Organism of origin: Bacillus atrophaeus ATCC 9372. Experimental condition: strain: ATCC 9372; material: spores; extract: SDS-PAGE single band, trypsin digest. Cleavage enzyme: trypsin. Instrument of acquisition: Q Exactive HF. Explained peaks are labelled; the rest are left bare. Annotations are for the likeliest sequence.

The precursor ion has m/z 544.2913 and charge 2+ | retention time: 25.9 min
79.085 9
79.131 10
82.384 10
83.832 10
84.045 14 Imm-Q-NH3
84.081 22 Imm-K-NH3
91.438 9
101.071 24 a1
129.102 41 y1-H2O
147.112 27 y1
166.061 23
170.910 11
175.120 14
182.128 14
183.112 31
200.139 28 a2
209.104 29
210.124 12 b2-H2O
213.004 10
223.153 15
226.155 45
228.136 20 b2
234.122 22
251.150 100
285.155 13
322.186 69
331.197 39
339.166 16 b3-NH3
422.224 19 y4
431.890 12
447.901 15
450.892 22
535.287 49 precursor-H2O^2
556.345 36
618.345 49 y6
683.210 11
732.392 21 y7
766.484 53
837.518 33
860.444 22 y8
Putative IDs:
- QVQNPVSTSK 0.99
Modified residues: none
Formula: C45H78N14O17
Theoretical neutral mass: 1086.5669 Da
Matched intensity: 35%
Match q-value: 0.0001
Protein: serine-type D-Ala-D-Ala carboxypeptidase (BATR1942_05375, A0ABM5LW03)
Position in protein: 85-94
Order not shown by the fragments: Q1-V2, P5-V6, S7-S9